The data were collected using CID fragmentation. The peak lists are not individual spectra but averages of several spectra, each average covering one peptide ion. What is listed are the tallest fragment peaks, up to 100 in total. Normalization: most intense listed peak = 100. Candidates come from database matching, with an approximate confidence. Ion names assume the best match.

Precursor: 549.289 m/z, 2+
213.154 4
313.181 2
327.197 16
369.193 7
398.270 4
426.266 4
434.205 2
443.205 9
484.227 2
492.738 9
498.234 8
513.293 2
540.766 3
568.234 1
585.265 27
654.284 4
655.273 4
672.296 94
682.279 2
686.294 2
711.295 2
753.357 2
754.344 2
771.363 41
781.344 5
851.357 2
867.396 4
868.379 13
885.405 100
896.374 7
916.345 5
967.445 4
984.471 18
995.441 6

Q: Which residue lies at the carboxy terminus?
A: That is arginine (R).

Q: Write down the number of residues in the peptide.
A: Its length is 10 residues.

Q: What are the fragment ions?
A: b2+ = 213.154 | internal VNV = 313.181 | b3+ = 327.197 | y3+ = 369.193 | a4+ = 398.270 | b4+ = 426.266 | y8-H2O++ = 434.205 | y8++ = 443.205 | y9-NH3++ = 484.227 | y9++ = 492.738 | y4+ = 498.234 | b5+ = 513.293 | prec-NH3++ = 540.766 | y5-NH3+ = 568.234 | y5+ = 585.265 | y6-H2O+ = 654.284 | y6-NH3+ = 655.273 | y6+ = 672.296 | y7-H2O+ = 753.357 | y7+ = 771.363 | y8-H2O+ = 867.396 | y8-NH3+ = 868.379 | y8+ = 885.405 | y9-NH3+ = 967.445 | y9+ = 984.471

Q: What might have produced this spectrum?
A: IVNVSSEGHR
ID confidence: very strong, 99%

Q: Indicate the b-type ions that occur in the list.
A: b2, b3, b4 and b5.